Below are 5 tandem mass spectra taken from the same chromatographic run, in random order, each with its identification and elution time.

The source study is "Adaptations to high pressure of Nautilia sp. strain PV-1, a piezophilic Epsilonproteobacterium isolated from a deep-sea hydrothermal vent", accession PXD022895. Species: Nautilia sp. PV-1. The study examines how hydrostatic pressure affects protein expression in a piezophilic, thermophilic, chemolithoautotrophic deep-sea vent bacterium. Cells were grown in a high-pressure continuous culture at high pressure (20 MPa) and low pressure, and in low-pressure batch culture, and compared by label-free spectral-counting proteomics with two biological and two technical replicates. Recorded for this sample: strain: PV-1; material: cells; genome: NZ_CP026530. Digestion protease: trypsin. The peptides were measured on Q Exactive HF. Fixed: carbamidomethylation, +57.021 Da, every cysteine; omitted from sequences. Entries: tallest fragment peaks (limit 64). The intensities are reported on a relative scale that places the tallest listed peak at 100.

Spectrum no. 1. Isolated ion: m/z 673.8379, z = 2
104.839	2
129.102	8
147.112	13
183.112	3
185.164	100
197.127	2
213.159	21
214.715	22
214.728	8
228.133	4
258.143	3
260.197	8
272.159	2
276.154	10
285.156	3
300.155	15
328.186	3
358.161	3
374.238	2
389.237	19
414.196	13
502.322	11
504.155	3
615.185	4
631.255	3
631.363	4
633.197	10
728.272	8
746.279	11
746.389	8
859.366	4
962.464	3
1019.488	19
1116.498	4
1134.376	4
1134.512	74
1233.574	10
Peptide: IVN(deam)GSEDEIIEK
Match probability: 99%
Interpreted peaks:
104.839	2	?
129.102	8	y1-H2O
147.112	13	y1
183.112	3	?
185.164	100	a2
197.127	2	?
213.159	21	b2
214.715	22	?
214.728	8	?
228.133	4	?
258.143	3	y2-H2O
260.197	8	?
272.159	2	?
276.154	10	y2
285.156	3	?
300.155	15	?
328.186	3	b3
358.161	3	int. DEI
374.238	2	?
389.237	19	y3
414.196	13	?
502.322	11	y4
504.155	3	?
615.185	4	?
631.255	3	?
631.363	4	y5
633.197	10	?
728.272	8	?
746.279	11	?
746.389	8	y6
859.366	4	?
962.464	3	y8
1019.488	19	y9
1116.498	4	y10-H2O
1134.376	4	?
1134.512	74	y10
1233.574	10	y11
tR = 61.4 min

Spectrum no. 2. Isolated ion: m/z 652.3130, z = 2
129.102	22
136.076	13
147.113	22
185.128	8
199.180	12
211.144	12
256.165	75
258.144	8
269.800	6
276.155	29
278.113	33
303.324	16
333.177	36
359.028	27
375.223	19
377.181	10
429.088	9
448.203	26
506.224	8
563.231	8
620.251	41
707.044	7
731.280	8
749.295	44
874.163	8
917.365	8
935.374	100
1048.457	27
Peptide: AAIIWEGDN(deam)GEK
Match probability: 99%
Interpreted peaks:
129.102	22	y1-H2O
136.076	13	?
147.113	22	y1
185.128	8	int. AI
199.180	12	?
211.144	12	?
256.165	75	b3
258.144	8	y2-H2O
269.800	6	?
276.155	29	y2
278.113	33	?
303.324	16	?
333.177	36	y3
359.028	27	?
375.223	19	?
377.181	10	?
429.088	9	?
448.203	26	y4
506.224	8	?
563.231	8	y5
620.251	41	y6
707.044	7	?
731.280	8	y7-H2O
749.295	44	y7
874.163	8	?
917.365	8	y8-H2O
935.374	100	y8
1048.457	27	y9
tR = 80.1 min

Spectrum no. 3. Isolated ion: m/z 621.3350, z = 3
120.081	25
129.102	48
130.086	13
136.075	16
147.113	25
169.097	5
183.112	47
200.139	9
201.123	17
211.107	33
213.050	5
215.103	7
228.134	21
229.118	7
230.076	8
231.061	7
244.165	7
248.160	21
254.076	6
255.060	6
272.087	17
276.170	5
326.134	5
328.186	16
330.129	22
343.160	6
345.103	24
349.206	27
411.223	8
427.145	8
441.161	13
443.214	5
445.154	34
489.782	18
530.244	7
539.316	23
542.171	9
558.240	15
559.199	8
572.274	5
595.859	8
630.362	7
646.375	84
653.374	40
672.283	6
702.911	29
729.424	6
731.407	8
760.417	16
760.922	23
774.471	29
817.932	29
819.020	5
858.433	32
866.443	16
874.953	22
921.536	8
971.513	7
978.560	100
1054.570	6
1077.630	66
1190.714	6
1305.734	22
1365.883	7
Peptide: LNDDVDIVGFKPTVTTK
Match probability: 99%
Interpreted peaks:
120.081	25	imm. F
129.102	48	y1-H2O
130.086	13	y1-NH3
136.075	16	?
147.113	25	y1
169.097	5	?
183.112	47	int. TV-H2O
200.139	9	a2
201.123	17	int. TV
211.107	33	b2-NH3
213.050	5	?
215.103	7	int. DV
228.134	21	b2
229.118	7	int. DI
230.076	8	int. ND
231.061	7	int. DD
244.165	7	?
248.160	21	y2
254.076	6	?
255.060	6	?
272.087	17	?
276.170	5	int. FK
326.134	5	b3-NH3
328.186	16	int. VDI
330.129	22	int. DDV
343.160	6	b3
345.103	24	int. NDD
349.206	27	y3
411.223	8	?
427.145	8	?
441.161	13	b4-NH3
443.214	5	int. DVDI
445.154	34	int. DDVD
489.782	18	y9²⁺
530.244	7	?
539.316	23	y10²⁺
542.171	9	?
558.240	15	?
559.199	8	?
572.274	5	?
595.859	8	y11²⁺
630.362	7	?
646.375	84	y6
653.374	40	y12²⁺
672.283	6	b6
702.911	29	y13²⁺
729.424	6	?
731.407	8	?
760.417	16	y14²⁺
760.922	23	y14²⁺ M+1
774.471	29	y7
817.932	29	y15²⁺
819.020	5	?
858.433	32	b16²⁺
866.443	16	?
874.953	22	y16²⁺
921.536	8	y8
971.513	7	?
978.560	100	y9
1054.570	6	?
1077.630	66	y10
1190.714	6	y11
1305.734	22	y12
1365.883	7	?
tR = 108.0 min

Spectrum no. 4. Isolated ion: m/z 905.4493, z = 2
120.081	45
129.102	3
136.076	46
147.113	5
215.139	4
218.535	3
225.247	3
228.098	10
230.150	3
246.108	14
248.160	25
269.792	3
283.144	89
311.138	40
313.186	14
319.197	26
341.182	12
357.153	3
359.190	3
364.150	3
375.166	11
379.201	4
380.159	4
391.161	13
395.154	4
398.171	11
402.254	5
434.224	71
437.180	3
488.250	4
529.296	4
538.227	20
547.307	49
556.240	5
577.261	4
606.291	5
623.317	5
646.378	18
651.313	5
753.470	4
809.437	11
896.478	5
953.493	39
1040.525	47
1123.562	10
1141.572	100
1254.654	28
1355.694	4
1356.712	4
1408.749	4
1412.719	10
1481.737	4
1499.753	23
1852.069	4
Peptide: FYSGTITSGSYVLN(deam)ATK
Match probability: 99%
Interpreted peaks:
120.081	45	imm. F
129.102	3	y1-H2O
136.076	46	imm. Y
147.113	5	y1
215.139	4	int. TI
218.535	3	?
225.247	3	?
228.098	10	int. SGT-H2O
230.150	3	y2-H2O
246.108	14	int. SGT
248.160	25	y2
269.792	3	?
283.144	89	a2
311.138	40	b2
313.186	14	?
319.197	26	y3
341.182	12	?
357.153	3	?
359.190	3	int. SGTI
364.150	3	?
375.166	11	?
379.201	4	?
380.159	4	b3-H2O
391.161	13	?
395.154	4	int. SGSY
398.171	11	b3
402.254	5	?
434.224	71	y4
437.180	3	b4-H2O
488.250	4	?
529.296	4	y5-H2O
538.227	20	b5-H2O
547.307	49	y5
556.240	5	b5
577.261	4	?
606.291	5	?
623.317	5	?
646.378	18	y6
651.313	5	b6-H2O
753.470	4	?
809.437	11	y7
896.478	5	y8
953.493	39	y9
1040.525	47	y10
1123.562	10	y11-H2O
1141.572	100	y11
1254.654	28	y12
1355.694	4	y13
1356.712	4	?
1408.749	4	?
1412.719	10	y14
1481.737	4	y15-H2O
1499.753	23	y15
1852.069	4	?
tR = 107.9 min

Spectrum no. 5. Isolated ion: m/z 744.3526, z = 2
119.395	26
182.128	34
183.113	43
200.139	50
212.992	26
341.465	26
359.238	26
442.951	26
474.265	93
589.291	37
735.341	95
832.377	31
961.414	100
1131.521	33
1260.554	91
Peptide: QVEGIENEN(deam)DLAR
Match probability: 98%
Interpreted peaks:
119.395	26	?
182.128	34	?
183.113	43	?
200.139	50	a2
212.992	26	?
341.465	26	?
359.238	26	y3
442.951	26	?
474.265	93	y4
589.291	37	y5
735.341	95	p-H2O²⁺
832.377	31	y7
961.414	100	y8
1131.521	33	y10
1260.554	91	y11
tR = 56.2 min